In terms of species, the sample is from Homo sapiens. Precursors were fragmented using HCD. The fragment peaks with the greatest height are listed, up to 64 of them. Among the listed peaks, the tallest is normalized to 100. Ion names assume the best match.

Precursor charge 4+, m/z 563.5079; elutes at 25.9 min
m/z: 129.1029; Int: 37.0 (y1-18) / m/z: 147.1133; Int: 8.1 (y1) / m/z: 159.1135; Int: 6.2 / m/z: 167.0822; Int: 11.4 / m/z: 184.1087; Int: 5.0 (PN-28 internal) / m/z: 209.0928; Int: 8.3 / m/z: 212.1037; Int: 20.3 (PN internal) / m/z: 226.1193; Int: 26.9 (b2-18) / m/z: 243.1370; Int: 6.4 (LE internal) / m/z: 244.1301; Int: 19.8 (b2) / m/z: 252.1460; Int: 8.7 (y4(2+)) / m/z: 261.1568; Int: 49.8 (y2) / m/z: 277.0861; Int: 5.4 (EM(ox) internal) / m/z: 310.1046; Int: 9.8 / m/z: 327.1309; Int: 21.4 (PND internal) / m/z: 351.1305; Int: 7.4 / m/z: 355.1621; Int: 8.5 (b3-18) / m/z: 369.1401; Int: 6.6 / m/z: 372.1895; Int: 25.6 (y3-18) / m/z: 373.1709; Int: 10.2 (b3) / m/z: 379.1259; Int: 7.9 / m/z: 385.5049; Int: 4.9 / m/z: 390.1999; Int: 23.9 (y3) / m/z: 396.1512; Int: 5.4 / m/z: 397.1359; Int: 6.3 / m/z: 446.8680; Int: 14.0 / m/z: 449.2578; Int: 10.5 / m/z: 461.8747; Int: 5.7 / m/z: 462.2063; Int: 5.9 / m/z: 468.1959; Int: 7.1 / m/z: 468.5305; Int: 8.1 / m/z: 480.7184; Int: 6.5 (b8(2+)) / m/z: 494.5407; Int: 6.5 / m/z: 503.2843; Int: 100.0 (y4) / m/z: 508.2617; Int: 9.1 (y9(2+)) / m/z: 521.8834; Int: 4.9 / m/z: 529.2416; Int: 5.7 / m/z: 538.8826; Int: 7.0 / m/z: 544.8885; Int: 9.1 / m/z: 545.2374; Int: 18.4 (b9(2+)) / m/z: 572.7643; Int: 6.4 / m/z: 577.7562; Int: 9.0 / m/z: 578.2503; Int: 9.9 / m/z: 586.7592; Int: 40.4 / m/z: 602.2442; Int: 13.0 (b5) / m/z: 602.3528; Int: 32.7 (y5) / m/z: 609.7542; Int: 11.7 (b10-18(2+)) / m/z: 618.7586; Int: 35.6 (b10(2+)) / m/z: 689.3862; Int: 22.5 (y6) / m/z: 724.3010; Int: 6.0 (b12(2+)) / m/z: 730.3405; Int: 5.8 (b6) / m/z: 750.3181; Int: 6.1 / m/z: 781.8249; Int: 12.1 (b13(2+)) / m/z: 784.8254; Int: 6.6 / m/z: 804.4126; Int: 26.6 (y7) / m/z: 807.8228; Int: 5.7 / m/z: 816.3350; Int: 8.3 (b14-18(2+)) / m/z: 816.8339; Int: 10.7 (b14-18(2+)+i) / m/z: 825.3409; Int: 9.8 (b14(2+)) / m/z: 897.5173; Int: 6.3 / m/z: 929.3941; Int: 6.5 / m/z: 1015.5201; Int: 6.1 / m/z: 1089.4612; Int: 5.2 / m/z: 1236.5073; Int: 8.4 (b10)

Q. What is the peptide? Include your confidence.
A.
#1 DKENDKTEEM(ox)PNDSVLENK: 0.99

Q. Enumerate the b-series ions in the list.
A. b2, b3, b5, b6, b8, b9, b10, b12, b13 and b14.